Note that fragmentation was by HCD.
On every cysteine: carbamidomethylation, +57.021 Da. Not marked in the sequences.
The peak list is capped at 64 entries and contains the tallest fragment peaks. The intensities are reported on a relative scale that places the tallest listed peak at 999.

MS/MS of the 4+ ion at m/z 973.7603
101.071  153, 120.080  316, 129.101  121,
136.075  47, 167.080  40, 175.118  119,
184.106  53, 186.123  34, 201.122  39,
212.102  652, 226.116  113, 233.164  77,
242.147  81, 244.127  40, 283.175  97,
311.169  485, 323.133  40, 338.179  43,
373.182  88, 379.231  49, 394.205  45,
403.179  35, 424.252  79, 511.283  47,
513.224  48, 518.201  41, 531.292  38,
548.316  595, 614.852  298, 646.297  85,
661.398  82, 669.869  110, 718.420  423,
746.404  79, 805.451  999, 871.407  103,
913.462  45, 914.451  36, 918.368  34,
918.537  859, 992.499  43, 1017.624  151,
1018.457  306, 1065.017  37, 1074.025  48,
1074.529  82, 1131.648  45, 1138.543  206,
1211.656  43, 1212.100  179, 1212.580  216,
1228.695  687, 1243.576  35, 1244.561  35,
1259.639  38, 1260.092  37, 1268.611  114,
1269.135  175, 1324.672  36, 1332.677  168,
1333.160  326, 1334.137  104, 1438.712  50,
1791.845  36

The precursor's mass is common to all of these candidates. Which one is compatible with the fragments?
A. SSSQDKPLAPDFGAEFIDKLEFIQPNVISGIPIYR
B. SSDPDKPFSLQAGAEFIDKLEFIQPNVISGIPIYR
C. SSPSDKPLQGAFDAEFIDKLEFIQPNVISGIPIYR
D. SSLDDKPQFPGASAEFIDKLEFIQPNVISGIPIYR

Pick D, SSLDDKPQFPGASAEFIDKLEFIQPNVISGIPIYR.

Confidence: 99%
Fragment ions: 175.118 (y1), 338.179 (y2), 548.316 (y4), 661.398 (y5), 718.420 (y6), 805.451 (y7), 918.537 (y8), 1131.648 (y10), 1228.695 (y11), 614.852 (y11++), 403.179 (b4), 518.201 (b5), 646.297 (b6), 871.407 (b8), 1243.576 (b12), 1074.025 (b20++), 1138.543 (b21++), 1212.100 (b22++), 1268.611 (b23++), 531.292 (y4-NH3), 1211.656 (y11-NH3), 669.869 (y12-H2O++), 1065.017 (b20-H2O++), 1259.639 (b23-H2O++), 1260.092 (b23-NH3++), 184.106 (int. PN-CO), 201.122 (int. SL), 212.102 (int. PN), 226.116 (int. PQ), 242.147 (int. IQ), 244.127 (int. DK), 311.169 (int. PNV), 373.182 (int. PQF), 424.252 (int. PNVI), 511.283 (int. PNVIS), 513.224 (int. PGASAE), 101.071 (Imm-Q), 120.080 (Imm-F), 136.075 (Imm-Y), 1074.529 (b20++ 13C)